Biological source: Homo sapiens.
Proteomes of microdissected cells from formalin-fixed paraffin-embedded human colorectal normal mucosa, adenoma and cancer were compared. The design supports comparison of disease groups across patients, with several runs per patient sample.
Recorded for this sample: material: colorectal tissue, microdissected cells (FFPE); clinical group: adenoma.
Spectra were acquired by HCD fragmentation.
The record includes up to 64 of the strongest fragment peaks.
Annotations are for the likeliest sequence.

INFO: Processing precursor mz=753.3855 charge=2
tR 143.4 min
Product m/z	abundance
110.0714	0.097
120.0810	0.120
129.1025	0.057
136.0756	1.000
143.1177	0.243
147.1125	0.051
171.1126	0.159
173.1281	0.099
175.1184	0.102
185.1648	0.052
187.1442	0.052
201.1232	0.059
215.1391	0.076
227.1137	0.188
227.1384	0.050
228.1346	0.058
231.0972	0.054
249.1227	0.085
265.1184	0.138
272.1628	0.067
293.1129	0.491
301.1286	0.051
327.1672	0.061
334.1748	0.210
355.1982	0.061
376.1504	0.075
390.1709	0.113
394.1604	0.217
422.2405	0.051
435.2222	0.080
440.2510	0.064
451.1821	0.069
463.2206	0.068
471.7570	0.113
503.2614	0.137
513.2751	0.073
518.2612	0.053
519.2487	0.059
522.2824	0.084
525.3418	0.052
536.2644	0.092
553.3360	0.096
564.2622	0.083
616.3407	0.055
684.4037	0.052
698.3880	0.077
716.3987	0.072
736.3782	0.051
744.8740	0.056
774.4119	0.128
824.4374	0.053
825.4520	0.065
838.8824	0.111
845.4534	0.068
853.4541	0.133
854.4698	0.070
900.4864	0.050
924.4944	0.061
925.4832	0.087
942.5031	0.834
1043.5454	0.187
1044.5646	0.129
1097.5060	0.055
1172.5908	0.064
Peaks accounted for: 110.0714 -> imm(H), 136.0756 -> imm(Y), 143.1177 -> a2, 171.1126 -> b2, 187.1442 -> int(TI-CO), 215.1391 -> int(TI), 227.1137 -> y2, 231.0972 -> int(ET), 265.1184 -> int(YE-CO), 293.1129 -> int(YE), 301.1286 -> int(YH), 327.1672 -> int(TPAG), 334.1748 -> b3, 376.1504 -> int(YET-H2O), 390.1709 -> y3, 394.1604 -> int(YET), 435.2222 -> a4, 440.2510 -> int(PAGTI), 463.2206 -> b4, 471.7570 -> y9++, 503.2614 -> y4, 513.2751 -> y10-H2O++, 522.2824 -> y10++, 553.3360 -> int(PAGTIL), 564.2622 -> b5, 616.3407 -> y5, 744.8740 -> parent-NH3++, 774.4119 -> y7, 845.4534 -> y8, 924.4944 -> y9-H2O, 942.5031 -> y9, 1043.5454 -> y10, 1172.5908 -> y11
Peptide call: GIYETPAGTILYHA (very high)
Modified residues: none; Elemental formula: C70H104N16O21; Theoretical neutral mass: 1504.7562 Da; Mass error: +0.2 ppm; Matched intensity: 71%; Bond coverage: 10 of 13; Neutral mass: 1504.756 Da; Order not shown by the fragments: G1-I2, G8-T9, H13-A14